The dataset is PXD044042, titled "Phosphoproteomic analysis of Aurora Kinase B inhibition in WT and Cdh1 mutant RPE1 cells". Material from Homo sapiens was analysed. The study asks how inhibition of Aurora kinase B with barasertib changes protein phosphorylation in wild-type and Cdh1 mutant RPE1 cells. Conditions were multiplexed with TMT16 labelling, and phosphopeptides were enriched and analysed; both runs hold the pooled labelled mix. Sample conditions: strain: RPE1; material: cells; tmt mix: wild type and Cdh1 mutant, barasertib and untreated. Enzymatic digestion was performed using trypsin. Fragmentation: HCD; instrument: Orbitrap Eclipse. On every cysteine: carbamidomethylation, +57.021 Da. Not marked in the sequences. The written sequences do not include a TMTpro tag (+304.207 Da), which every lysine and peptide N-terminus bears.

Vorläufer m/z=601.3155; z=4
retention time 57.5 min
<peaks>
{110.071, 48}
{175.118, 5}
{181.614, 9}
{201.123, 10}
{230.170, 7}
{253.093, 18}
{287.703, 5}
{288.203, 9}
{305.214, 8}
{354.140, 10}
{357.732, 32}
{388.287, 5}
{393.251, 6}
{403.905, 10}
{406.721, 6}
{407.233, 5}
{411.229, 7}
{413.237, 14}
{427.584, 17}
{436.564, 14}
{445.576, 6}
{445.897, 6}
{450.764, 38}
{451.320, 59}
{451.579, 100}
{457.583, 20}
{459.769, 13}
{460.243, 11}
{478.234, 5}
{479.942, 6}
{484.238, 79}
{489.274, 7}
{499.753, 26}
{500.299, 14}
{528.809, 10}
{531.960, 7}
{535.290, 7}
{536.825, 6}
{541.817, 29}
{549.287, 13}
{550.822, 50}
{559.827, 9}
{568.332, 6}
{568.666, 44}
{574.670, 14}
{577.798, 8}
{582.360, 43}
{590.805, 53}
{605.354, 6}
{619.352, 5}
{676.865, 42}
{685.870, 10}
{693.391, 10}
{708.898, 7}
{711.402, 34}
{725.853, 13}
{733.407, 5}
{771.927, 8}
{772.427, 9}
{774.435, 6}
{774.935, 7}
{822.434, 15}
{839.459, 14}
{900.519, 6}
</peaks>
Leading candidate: LRGT(ph)ADVTHDLQEMK
Confidence: 99%
Mods: phosphorylation on T4; Precursor mass error: +0.3 ppm; Bonds covered: 10 of 14; From protein: Solute carrier family 2, facilitated glucose transporter member 1 (SLC2A1, P11166); Organism: Homo sapiens; Observed mass: 2401.233 Da; Order not fixed by the main ion series: L1-R2, G3-T4, A5-D6, T8-H9
What each peak is: 484.238 -> b_10 3+ | 451.320 -> y_1 | 590.805 -> b_8-H2O 2+ | 550.822 -> b_8-H3PO4 2+ | 110.071 -> Imm-H | 582.360 -> y_2 | 676.865 -> b_10-H3PO4 2+ | 450.764 -> b_6-H3PO4 2+ | 711.402 -> y_3 | 357.732 -> b_4-H3PO4 2+ | 499.753 -> b_6 2+ | 253.093 -> int. HD | 822.434 -> y_4-NH3 | 839.459 -> y_4 | 500.299 -> b_7-H3PO4 2+ | 549.287 -> b_7 2+ | 725.853 -> b_10 2+ | 201.123 -> int. VT | 693.391 -> y_3-H2O | 354.140 -> int. THD | 305.214 -> intact tag | 411.229 -> y_4-H2O 2+ | 900.519 -> b_6-H3PO4 | 445.897 -> b_9 3+ | 406.721 -> b_4 2+ | 393.251 -> b_5-H3PO4 2+ | 733.407 -> b_11-H3PO4 2+ | 619.352 -> b_9-H3PO4 2+ | 287.703 -> b_2 2+